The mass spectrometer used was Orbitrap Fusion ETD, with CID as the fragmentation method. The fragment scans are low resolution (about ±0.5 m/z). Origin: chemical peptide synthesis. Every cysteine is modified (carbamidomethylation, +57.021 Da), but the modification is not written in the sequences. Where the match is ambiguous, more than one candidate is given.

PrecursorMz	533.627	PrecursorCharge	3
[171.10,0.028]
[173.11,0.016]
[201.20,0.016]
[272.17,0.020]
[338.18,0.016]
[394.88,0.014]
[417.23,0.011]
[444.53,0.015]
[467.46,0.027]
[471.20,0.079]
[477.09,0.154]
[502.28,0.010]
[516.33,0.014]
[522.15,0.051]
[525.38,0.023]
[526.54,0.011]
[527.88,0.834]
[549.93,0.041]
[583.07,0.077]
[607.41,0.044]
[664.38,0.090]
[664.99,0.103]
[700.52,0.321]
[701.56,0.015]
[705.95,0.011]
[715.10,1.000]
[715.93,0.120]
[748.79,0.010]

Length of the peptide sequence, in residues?
It contains 14 residues.

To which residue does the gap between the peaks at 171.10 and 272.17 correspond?
With a residue mass of 101.05, threonine (T) matches the gap of 101.07.

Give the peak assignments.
{"583.07": "y10++", "664.38": "y11++ +Y", "715.10": "y12++ +T", "477.09": "y12+++", "171.10": "b2+ +GI", "272.17": "b3+ +T", "549.93": "b10++", "527.88": "parent-H2O+++"}

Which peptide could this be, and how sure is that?
GITYNYVISSRLGR (prob. 99%)

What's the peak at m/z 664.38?
The ion at m/z 664.38 is y11++, corresponding to the last 11 residues (YNYVISSRLGR), charge 2+.

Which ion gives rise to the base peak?
The ion observed at m/z 715.10 is y12++. It represents the last 12 residues (TYNYVISSRLGR), charge 2+.

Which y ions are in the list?
y10, y11 and y12.